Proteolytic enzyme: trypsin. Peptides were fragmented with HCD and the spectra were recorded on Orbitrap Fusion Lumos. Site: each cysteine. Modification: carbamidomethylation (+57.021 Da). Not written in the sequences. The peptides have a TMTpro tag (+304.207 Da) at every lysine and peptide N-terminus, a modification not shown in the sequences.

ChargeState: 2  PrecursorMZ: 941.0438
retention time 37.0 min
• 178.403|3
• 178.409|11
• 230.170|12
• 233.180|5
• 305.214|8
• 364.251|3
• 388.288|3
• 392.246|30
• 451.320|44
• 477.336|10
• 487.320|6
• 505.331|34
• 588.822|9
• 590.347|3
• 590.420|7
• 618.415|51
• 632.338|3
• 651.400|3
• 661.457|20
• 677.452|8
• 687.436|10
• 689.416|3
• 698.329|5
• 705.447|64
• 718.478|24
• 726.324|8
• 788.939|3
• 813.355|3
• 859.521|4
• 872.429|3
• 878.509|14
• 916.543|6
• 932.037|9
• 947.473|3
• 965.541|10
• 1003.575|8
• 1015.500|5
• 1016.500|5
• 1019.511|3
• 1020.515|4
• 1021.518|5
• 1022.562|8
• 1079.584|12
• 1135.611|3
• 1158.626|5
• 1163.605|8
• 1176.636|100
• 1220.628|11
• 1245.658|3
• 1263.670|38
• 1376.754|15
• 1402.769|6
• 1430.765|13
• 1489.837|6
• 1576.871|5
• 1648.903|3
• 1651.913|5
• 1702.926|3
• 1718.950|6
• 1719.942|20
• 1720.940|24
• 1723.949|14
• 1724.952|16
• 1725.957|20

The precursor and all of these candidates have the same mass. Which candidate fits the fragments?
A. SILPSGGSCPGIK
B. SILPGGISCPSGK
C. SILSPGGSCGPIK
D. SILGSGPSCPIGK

Selected: C, SILSPGGSCGPIK. Matched b and y ions per candidate: 18 for A, 9 for B, 23 for C and 15 for D.

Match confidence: confident, 99%
Fragment matches:
305.214 whole tag
364.251 a(1)
392.246 b(1)
451.320 y(1)
477.336 a(2)
487.320 b(2)-18
505.331 b(2)
588.822 y(9)(2+)
590.420 a(3)
618.415 b(3)
632.338 y(10)(2+)
661.457 y(3)
677.452 a(4)
687.436 b(4)-18
705.447 b(4)
718.478 y(4)
859.521 b(6)
878.509 y(5)
916.543 b(7)
932.037 parent-18(2+)
965.541 y(6)
1003.575 b(8)
1022.562 y(7)
1079.584 y(8)
1135.611 a(9)
1158.626 y(9)-18
1163.605 b(9)
1176.636 y(9)
1220.628 b(10)
1245.658 y(10)-18
1263.670 y(10)
1376.754 y(11)
1402.769 a(12)
1430.765 b(12)
1489.837 y(12)